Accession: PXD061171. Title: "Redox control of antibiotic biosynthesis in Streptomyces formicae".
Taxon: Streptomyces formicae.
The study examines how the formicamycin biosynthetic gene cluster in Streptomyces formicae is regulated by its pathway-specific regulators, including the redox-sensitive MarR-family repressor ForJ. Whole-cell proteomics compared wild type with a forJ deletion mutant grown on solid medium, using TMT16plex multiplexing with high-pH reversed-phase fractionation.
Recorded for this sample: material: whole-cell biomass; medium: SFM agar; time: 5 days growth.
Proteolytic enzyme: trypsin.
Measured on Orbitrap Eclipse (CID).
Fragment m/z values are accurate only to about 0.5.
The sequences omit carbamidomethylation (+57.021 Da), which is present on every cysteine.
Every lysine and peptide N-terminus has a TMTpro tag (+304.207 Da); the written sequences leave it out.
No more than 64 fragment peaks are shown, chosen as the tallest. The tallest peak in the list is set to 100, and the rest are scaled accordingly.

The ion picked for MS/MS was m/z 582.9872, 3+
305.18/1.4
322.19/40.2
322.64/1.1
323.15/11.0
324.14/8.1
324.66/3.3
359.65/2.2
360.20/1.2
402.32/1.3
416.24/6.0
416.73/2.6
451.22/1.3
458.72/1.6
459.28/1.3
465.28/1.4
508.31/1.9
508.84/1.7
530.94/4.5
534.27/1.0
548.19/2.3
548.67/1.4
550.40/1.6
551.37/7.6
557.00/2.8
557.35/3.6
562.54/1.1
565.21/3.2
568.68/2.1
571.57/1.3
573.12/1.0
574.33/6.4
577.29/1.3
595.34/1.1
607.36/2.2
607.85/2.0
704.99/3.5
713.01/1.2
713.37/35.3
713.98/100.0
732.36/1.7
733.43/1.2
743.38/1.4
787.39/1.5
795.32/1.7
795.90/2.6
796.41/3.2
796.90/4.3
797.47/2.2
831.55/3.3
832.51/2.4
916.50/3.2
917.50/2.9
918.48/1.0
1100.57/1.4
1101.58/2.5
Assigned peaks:
| m/z | ion |
|---|---|
| 322.19 | y2 |
| 713.37 | b11^2 |
| 416.24 | b5^2 |
| 831.55 | b5 |
| 916.50 | y8 |
| 557.00 | b8^2 |
| 607.36 | b9^2 |
Candidates:
* RADAIPSPTPDFR: 99%
Formula: C71[13C]7H124N20[15N]2O23
Calculated monoisotopic mass: 1745.9385 Da
Mass error: +0.7 ppm
Explained intensity: 30%
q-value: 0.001
From protein: Regulatory, ligand-binding protein related to C-terminal domains of K+ channels (KY5_7772c, A0A291QLS8)
Protein positions: 94-106
Organism: Streptomyces formicae
Observed mass: 1745.940 Da